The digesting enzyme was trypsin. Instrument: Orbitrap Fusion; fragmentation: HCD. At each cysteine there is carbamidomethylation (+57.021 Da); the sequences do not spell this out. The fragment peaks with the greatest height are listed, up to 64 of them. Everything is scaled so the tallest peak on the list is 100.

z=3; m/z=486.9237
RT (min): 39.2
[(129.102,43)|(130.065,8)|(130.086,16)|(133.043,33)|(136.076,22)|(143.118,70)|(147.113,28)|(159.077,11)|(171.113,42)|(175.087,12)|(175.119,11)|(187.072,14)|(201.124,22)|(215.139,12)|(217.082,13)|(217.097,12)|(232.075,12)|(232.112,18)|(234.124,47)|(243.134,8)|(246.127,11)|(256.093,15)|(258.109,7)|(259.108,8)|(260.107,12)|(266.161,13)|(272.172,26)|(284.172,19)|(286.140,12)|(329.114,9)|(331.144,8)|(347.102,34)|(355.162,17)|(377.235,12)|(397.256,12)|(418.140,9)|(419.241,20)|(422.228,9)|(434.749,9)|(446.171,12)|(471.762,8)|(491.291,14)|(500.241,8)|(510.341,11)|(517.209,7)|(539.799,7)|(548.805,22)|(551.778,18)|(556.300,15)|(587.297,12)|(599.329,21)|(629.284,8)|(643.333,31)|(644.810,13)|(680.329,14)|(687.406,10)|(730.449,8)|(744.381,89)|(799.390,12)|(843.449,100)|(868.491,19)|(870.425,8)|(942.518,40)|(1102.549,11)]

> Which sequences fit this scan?
NFTDIDDKIIHK
Estimated confidence: 99%
Lower-ranked matches: none

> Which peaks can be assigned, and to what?
ion	m/z
y1-H2O	129.102
y1-NH3	130.086
y1	147.113
a2	234.124
y2-H2O	266.161
y2	284.172
y6(2+)	377.235
y3	397.256
y7(2+)	434.749
y8(2+)	491.291
y4	510.341
y9-H2O(2+)	539.799
y9(2+)	548.805
y10(2+)	599.329
y7	868.491
Probable co-eluting peptide: VADACVVTSHFPR [z=3] - b2 171.113, y1 175.119, y2 272.172, b3 286.140, y3 419.241, b5 517.209, y4 556.300, y5 643.333, y6 744.381, y7 843.449, y8 942.518, y9 1102.549